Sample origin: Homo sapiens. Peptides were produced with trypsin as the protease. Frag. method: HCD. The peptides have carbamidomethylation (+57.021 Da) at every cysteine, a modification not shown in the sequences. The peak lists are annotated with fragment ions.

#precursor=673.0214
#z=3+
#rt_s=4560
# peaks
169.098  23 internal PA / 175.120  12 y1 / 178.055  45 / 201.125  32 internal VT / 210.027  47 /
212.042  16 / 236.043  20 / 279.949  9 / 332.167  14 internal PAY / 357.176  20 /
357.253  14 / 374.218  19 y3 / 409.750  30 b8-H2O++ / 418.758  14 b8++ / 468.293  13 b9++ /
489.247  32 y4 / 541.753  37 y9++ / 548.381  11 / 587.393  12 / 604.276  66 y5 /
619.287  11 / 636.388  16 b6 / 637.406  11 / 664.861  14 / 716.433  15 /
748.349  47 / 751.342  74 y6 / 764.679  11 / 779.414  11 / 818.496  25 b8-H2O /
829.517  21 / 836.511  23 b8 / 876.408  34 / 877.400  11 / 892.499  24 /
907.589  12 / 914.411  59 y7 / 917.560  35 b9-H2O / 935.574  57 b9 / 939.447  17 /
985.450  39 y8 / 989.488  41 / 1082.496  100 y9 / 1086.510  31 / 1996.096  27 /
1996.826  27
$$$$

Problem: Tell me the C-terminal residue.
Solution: Arginine (R)

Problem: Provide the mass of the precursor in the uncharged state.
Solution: 2016.042 Da, i.e. (m/z − 1.00728) × 3.

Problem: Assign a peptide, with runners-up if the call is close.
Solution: KVTHAVVTVPAYFN(+0.98)DAQR - confident, 99%

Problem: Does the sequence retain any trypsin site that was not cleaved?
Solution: n = 1; after K1.